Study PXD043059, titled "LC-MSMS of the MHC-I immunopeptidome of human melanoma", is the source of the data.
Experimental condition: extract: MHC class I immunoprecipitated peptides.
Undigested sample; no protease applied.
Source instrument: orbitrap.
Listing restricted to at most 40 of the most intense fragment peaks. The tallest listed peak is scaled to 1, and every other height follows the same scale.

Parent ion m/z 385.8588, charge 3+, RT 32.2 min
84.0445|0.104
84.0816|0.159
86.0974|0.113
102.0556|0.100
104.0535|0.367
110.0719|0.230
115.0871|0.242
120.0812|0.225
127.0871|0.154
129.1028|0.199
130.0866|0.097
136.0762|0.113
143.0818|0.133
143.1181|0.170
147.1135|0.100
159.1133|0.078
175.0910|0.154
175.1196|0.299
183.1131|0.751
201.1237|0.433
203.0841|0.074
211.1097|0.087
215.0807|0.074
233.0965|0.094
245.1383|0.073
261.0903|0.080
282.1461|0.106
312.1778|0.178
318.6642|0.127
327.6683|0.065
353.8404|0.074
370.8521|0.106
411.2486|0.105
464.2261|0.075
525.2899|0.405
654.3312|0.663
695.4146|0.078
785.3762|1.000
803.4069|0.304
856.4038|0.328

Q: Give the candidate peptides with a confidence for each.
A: {"EVAAMENVHR": "99%"}

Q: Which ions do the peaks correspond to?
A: 175.1196 (y1); 312.1778 (y2); 411.2486 (y3); 525.2899 (y4); 654.3312 (y5); 327.6683 (y5²⁺); 785.3762 (y6); 856.4038 (y7); 464.2261 (y8²⁺); 318.6642 (y5-H2O²⁺); 211.1097 (b2-H2O); 282.1461 (b3-H2O); 102.0556 (a1); 201.1237 (a2); 115.0871 (int(AA-CO)); 143.0818 (int(AA)); 175.0910 (int(AM-CO)); 203.0841 (int(AM)); 233.0965 (int(ME-CO)); 261.0903 (int(ME)); 84.0445 (Imm-E-H2O); 104.0535 (Imm-M); 110.0719 (Imm-H)

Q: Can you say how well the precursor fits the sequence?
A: Calculation gives m/z 385.8574, hence an error of +3.7 ppm.

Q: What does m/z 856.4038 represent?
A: Peak m/z 856.4038 -> y7: the last 7 residues (AMENVHR), charge 1+.

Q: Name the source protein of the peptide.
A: HMG box transcription factor BBX (BBX, Q8WY36), residues 904 to 913.